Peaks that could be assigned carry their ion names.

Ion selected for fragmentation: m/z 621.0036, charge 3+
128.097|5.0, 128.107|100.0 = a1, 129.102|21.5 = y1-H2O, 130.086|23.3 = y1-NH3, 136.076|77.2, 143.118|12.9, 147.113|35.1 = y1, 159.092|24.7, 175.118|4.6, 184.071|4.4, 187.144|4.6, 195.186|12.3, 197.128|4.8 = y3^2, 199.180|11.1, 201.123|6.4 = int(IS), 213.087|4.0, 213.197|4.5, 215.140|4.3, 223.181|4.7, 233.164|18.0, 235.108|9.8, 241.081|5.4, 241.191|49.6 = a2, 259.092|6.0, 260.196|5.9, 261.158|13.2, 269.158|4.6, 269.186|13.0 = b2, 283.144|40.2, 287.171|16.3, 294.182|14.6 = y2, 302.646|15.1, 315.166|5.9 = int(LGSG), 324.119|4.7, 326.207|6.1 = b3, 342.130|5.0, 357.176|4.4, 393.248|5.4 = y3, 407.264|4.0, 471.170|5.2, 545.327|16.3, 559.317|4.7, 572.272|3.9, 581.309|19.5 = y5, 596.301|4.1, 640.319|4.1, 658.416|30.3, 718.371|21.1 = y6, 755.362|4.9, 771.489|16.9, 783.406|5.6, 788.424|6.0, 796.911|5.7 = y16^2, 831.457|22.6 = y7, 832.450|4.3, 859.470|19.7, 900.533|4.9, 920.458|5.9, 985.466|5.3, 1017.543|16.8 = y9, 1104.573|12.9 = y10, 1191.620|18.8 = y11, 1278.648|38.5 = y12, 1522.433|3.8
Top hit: [Acetyl]-ILGSGISSSSVLHGMVFK - 99%
Modifications: acetylation on the N-terminus | Elemental formula: C83H137N21O25S | Precursor error: +4.0 ppm | Protein: T-complex protein 1 subunit theta (CCT8, P50990) | Protein positions: 207-224 | Organism: Homo sapiens | Neutral mass: 1859.989 Da | Order not fixed by the main ion series: I1-L2, S4-I6, S10-V11, G14-M15

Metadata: Species: Homo sapiens. Conditions of this sample: strain: OVISE; material: cultured cells; genotype: ARID1A mutant with tet-inducible wild-type ARID1A; treatment: vehicle (DMSO); time: 96 h; medium: RPMI 1640 with 10% fetal calf serum. Proteins were digested with trypsin. The fragments were produced by HCD.